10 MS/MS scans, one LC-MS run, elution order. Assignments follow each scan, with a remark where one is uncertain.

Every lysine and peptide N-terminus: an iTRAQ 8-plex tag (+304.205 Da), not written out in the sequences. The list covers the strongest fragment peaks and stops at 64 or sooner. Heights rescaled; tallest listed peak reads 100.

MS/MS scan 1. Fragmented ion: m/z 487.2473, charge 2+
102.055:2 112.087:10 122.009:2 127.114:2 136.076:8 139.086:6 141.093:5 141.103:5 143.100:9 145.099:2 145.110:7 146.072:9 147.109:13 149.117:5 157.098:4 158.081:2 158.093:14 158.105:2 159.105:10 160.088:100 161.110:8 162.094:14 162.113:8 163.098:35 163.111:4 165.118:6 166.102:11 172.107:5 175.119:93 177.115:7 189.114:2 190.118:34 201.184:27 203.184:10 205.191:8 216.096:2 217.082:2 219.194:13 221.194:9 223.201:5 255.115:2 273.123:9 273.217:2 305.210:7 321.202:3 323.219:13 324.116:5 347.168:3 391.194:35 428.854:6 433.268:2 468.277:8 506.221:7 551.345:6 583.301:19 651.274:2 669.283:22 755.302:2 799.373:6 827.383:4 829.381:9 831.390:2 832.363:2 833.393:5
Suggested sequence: no reliable match

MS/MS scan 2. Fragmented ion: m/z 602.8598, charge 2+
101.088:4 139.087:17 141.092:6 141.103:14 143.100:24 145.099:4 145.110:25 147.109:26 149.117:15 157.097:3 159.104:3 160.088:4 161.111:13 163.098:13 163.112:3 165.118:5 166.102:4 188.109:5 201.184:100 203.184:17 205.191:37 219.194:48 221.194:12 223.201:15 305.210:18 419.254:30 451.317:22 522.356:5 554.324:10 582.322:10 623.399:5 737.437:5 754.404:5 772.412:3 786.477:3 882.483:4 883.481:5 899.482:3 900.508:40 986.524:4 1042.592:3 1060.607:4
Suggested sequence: none found

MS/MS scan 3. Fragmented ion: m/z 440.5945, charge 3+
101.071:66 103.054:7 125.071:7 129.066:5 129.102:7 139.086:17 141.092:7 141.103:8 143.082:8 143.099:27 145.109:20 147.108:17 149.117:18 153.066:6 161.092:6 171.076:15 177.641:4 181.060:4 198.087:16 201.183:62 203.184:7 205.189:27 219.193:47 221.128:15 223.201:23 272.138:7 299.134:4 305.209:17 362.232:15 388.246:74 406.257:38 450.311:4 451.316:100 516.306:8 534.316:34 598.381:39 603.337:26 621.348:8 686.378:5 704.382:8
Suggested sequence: no reliable match

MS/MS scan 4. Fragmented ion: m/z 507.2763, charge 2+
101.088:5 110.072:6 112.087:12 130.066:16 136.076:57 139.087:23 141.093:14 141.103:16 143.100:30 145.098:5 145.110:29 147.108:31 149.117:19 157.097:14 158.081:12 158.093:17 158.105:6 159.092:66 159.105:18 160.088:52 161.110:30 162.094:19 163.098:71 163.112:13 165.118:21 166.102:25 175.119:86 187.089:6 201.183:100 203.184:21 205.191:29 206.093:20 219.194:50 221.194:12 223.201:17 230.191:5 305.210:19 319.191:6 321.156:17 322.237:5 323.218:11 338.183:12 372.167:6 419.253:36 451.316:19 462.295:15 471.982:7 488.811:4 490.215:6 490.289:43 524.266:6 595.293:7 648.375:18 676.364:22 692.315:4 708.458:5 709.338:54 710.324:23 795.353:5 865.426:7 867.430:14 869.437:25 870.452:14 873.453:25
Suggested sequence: not identified

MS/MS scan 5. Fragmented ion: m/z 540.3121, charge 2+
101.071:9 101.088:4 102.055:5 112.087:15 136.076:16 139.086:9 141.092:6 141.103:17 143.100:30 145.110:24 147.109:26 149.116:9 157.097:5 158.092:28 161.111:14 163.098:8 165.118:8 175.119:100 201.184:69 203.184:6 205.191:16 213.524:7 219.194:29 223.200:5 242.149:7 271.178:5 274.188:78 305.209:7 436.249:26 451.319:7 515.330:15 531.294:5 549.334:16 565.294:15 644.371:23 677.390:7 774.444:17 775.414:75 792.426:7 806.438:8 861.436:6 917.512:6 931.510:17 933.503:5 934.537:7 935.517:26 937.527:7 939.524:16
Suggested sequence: none found

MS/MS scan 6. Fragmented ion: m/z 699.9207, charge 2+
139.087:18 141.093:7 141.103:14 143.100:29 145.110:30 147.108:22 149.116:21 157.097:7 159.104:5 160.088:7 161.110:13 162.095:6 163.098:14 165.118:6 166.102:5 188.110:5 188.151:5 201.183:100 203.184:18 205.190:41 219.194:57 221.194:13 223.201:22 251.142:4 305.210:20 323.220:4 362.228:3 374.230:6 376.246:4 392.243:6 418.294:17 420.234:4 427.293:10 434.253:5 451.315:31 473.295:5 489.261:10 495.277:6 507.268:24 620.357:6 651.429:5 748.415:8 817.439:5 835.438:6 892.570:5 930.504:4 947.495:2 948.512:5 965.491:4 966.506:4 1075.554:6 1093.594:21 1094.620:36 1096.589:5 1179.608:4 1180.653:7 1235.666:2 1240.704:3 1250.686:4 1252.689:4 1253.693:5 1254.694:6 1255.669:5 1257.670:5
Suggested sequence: SDLQSLK (0.85) / another sequence or form (0.15)
Matched intensity: 17%
Ion assignments:
m/z 451.315: y_1
m/z 507.268: b_2
m/z 305.210: intact tag
m/z 489.261: b_2-H2O
m/z 748.415: b_4
m/z 620.357: b_3
m/z 392.243: b_1
m/z 835.438: b_5
m/z 948.512: b_6
m/z 817.439: b_5-H2O
m/z 892.570: y_5
m/z 651.429: y_3
m/z 930.504: b_6-H2O

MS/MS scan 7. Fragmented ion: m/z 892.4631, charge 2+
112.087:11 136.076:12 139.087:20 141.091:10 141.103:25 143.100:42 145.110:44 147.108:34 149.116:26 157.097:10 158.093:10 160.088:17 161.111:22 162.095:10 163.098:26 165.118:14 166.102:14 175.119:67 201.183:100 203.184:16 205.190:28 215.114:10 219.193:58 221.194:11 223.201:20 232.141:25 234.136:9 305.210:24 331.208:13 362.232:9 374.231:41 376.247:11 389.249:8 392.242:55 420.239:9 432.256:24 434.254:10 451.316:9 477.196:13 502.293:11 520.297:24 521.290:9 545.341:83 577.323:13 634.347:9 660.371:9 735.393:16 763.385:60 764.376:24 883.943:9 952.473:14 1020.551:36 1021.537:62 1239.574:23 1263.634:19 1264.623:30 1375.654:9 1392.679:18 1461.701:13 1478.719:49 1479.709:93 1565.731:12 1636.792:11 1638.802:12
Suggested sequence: not identified
Some peaks fit a peptide that may have been co-isolated: SQGGEPTYNITVGR (2+), giving y_1 175.119, y_2 232.141, y_3 331.208, y_4 432.256, y_5 545.341, b_3 577.323, b_4 634.347, b_5 763.385, y_9 1020.551, y_12 1263.634

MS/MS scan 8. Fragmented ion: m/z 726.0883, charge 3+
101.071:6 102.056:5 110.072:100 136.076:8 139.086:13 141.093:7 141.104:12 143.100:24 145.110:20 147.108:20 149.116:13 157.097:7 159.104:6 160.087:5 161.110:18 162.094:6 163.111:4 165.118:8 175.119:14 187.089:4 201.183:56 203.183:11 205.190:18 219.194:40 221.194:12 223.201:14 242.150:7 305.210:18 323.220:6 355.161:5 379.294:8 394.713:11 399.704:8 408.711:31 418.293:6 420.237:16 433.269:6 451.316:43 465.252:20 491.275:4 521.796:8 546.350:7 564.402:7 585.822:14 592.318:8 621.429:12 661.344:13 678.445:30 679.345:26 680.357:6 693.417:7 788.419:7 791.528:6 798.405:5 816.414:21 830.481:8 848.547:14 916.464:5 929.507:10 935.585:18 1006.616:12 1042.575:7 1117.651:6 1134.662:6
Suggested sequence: EGQVGGPILAQEEIK (0.60) / QTIFFRDM[Oxidation]RPLK (0.10) / another sequence or form (0.30)
Ion assignments under the best match:
m/z 451.316: y_1
m/z 305.210: intact tag
m/z 929.507: b_7
m/z 1042.575: b_8
m/z 564.402: y_2
m/z 101.071: Q immonium
m/z 1134.662: y_7
m/z 1117.651: y_7-NH3
m/z 102.056: E immonium
m/z 491.275: b_2

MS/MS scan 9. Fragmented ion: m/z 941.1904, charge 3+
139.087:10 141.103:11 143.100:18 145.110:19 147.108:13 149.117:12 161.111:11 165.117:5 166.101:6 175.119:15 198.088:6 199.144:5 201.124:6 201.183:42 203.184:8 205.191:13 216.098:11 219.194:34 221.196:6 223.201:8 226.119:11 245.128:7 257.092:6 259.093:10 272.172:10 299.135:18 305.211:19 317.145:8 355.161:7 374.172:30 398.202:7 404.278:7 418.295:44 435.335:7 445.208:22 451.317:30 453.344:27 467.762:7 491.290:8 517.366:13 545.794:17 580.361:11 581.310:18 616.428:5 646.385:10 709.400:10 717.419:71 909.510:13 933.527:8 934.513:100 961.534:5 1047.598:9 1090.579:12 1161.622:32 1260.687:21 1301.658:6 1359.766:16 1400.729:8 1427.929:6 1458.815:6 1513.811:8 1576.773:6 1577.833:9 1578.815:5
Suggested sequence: not identified

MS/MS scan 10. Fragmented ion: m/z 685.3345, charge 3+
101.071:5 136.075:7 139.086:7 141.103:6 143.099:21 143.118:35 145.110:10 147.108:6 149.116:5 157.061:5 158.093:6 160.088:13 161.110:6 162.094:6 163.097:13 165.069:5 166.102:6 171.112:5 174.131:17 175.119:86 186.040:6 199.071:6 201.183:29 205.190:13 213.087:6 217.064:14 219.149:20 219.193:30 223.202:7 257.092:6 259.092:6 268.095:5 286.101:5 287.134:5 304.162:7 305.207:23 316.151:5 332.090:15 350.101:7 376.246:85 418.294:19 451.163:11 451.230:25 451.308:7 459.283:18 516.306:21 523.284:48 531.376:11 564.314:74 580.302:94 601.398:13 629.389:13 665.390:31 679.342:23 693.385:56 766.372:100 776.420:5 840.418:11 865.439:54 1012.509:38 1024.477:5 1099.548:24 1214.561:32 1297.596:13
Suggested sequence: no peptide assigned
Some peaks fit a peptide that may have been co-isolated: AM[Oxidation]GIM[Oxidation]NSFVSDIFER (3+), giving y_1 175.119, y_2 304.162, y_3 451.230, b_2 523.284, y_4 564.314, b_3 580.302, y_5 679.342, y_6 766.372, y_7 865.439, y_8 1012.509, y_9 1099.548

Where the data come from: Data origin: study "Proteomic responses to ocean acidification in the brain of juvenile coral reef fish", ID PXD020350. Species: Acanthochromis polyacanthus. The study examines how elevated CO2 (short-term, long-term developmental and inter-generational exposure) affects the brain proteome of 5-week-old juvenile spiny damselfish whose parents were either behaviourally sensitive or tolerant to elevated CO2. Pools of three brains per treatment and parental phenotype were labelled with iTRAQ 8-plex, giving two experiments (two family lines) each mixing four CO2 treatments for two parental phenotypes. Experimental condition: material: whole brain; time: juvenile, 5 weeks old; extract: protein, tryptic peptides, SCX fractionated; mixed channels: control and elevated CO2 (short-term, long-term, inter-generational) for sensitive and tolerant parental phenotypes. Enzyme: trypsin. Instrument for these spectra: Q Exactive HF.